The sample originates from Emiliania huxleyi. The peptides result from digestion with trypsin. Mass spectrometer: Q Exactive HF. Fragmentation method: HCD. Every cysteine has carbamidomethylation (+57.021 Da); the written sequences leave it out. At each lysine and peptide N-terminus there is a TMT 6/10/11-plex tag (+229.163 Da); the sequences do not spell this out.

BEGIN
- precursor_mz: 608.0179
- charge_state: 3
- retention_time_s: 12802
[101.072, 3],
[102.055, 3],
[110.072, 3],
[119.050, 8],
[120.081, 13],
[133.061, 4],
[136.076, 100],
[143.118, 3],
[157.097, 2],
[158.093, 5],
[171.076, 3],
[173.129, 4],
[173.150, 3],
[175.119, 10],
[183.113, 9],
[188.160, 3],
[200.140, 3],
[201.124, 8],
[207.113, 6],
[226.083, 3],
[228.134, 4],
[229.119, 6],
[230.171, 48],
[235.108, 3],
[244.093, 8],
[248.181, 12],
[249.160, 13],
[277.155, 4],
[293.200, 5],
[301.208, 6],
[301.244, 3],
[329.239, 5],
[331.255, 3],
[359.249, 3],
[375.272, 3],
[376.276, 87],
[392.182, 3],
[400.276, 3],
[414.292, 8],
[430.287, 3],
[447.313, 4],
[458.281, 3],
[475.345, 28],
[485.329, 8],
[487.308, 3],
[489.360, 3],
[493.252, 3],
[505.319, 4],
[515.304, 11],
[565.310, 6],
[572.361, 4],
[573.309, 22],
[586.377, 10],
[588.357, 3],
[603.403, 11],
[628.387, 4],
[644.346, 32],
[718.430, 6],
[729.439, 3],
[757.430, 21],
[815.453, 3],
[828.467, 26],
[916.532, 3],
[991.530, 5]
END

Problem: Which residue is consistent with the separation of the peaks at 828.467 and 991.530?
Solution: The residue mass of tyrosine (Y) is 163.063, which matches the gap of 163.063.

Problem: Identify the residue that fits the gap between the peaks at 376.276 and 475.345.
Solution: The two peaks differ by 99.069; this matches valine (V), residue mass 99.068.

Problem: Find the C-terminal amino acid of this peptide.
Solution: K, that is, lysine.

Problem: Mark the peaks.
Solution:
376.276 y1
475.345 y2
603.403 y3
718.430 y4
329.239 b1
458.281 b2
573.309 b3
644.346 b4
757.430 b5
828.467 b6
991.530 b7
359.249 y1-NH3
586.377 y3-NH3
301.244 a1
430.287 a2
729.439 a5
200.140 QV-CO internal
201.124 LD-CO internal
207.113 AY-CO internal
228.134 QV internal
229.119 LD internal
235.108 AY internal
244.093 DQ internal
249.160 YL-CO internal
277.155 YL internal
392.182 YLD internal
101.072 Q immonium
102.055 E immonium
136.076 Y immonium
230.171 tag ion

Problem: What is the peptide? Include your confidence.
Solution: VEDALAYLDQVK (prob. 99%)

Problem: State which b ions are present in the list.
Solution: b1, b2, b3, b4, b5, b6 and b7.